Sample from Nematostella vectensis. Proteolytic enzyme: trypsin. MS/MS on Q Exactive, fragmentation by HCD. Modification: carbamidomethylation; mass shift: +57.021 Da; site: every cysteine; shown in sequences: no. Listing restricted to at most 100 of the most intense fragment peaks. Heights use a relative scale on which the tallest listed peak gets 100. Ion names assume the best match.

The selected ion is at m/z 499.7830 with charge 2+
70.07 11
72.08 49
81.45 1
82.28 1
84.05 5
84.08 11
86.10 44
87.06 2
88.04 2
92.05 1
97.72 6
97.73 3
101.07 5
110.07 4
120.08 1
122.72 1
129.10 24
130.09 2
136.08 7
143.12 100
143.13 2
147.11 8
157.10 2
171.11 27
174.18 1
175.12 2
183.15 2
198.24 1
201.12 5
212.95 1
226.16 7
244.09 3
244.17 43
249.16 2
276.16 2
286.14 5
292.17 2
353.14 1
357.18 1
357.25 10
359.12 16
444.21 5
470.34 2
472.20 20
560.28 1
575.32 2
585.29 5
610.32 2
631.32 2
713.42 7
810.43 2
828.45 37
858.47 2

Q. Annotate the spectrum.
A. 147.11 is y1, 244.17 is y2, 357.25 is y3, 470.34 is y4, 713.42 is y6, 828.45 is y7, 171.11 is b2, 286.14 is b3, 129.10 is y1-H2O, 130.09 is y1-NH3, 226.16 is y2-H2O, 810.43 is y7-H2O, 143.12 is a2, 244.09 is internal DQ, 357.18 is internal DQI, 359.12 is internal DDQ, 472.20 is internal DDQI, 70.07 is immonium P, 72.08 is immonium V, 84.05 is immonium Q-NH3, 84.08 is immonium K-NH3, 86.10 is immonium L/I, 88.04 is immonium D, 101.07 is immonium Q

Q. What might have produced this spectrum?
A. AVDDQILPK, probability 0.99

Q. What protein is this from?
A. Large ribosomal subunit protein eL6 (NEMVEDRAFT_v1g236919, A7S4S4), residues 208 to 216.